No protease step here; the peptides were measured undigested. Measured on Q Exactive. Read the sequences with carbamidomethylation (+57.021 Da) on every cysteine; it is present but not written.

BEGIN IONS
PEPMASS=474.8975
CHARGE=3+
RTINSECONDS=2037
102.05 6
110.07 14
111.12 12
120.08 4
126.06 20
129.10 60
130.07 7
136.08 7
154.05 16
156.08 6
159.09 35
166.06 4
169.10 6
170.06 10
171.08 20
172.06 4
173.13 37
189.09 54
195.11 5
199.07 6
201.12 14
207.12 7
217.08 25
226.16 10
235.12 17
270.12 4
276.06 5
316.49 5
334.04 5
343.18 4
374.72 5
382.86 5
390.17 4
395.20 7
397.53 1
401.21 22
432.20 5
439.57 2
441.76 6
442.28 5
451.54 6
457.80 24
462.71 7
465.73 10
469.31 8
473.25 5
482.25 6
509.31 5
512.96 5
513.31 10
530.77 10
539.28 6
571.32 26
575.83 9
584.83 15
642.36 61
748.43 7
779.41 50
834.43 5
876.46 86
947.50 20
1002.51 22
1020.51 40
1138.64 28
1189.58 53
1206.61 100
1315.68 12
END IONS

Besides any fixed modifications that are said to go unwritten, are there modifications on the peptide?
No.

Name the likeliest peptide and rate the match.
SEWGSPHAAVPRE, probability 99%

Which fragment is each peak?
1206.61 (y(11)+), 876.46 (y(8)+), 642.36 (y(6)+), 189.09 (a(2)+), 1189.58 (y(11)-NH3+), 779.41 (y(7)+), 1020.51 (y(10)+), 159.09 (Imm-W), 571.32 (y(5)+), 217.08 (b(2)+), 1002.51 (y(10)-H2O+), 401.21 (y(3)+), 235.12 (internal-PH), 110.07 (Imm-H), 207.12 (internal-PH-CO), 482.25 (y(9)++), 199.07 (b(2)-H2O+), 102.05 (Imm-E), 473.25 (y(9)-H2O++)

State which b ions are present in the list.
b2.

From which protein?
Pancreatic polypeptide prohormone (PPY, P01298, Homo sapiens), residues 77 to 89.

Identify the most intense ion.
You are looking at y(11)+ at m/z 1206.61, which corresponds to the last 11 residues (WGSPHAAVPRE), charge 1+.